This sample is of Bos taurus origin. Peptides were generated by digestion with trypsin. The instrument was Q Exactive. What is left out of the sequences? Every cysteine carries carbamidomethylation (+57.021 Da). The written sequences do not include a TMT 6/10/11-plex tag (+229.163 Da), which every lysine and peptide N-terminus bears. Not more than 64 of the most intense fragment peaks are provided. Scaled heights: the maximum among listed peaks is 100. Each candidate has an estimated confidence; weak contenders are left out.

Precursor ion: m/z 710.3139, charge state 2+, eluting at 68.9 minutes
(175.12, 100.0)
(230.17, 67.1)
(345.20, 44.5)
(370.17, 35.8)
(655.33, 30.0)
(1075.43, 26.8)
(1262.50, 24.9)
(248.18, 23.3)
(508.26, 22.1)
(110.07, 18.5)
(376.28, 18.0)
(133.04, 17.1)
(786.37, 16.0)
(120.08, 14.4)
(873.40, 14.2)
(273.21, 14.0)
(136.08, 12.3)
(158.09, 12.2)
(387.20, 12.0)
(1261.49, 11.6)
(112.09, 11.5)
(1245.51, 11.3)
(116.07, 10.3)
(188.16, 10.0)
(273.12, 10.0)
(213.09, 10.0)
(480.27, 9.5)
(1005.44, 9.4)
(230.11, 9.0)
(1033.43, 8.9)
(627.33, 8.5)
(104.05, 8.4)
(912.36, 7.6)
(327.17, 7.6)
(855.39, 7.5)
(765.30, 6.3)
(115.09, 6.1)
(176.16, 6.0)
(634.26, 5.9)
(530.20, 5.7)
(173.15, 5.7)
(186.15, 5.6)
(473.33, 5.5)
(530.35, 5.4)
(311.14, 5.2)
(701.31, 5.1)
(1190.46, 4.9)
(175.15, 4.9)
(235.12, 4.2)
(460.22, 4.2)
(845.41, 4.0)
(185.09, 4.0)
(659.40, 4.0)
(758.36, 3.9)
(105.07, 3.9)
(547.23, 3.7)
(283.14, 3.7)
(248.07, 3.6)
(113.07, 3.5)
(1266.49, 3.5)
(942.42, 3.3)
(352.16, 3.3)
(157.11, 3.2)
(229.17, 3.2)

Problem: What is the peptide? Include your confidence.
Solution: DYFMSCPN(deam)R [0.99]

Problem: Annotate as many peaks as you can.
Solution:
  175.12 y1 +R
  387.20 y3 +PN(deam)
  547.23 y4 +C
  634.26 y5 +S
  765.30 y6 +M
  912.36 y7 +F
  1075.43 y8 +Y
  345.20 b1 +D
  508.26 b2 +Y
  655.33 b3 +F
  786.37 b4 +M
  873.40 b5 +S
  1033.43 b6 +C
  1245.51 b8 +PN(deam)
  157.11 y1-H2O
  158.09 y1-NH3
  273.12 y2-NH3
  370.17 y3-NH3
  530.20 y4-NH3
  855.39 b5-H2O
  480.27 a2
  627.33 a3
  845.41 a5
  1005.44 a6
  701.31 precursor-H2O(2+)
  185.09 int PN(deam)-CO
  213.09 int PN(deam)
  248.07 int SC
  283.14 int YF-CO
  311.14 int YF
  104.05 imm. M
  112.09 imm. R-NH3
  120.08 imm. F
  133.04 imm. C(cam)
  136.08 imm. Y
  230.17 tag ion

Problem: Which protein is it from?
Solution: Hemopexin (HPX, Q3SZV7), residues 227 to 235.

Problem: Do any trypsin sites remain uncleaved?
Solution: Zero.

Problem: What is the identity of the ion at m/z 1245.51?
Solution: At m/z 1245.51 the ion is b8, which denotes the first 8 residues (DYFMSCPN), charge 1+.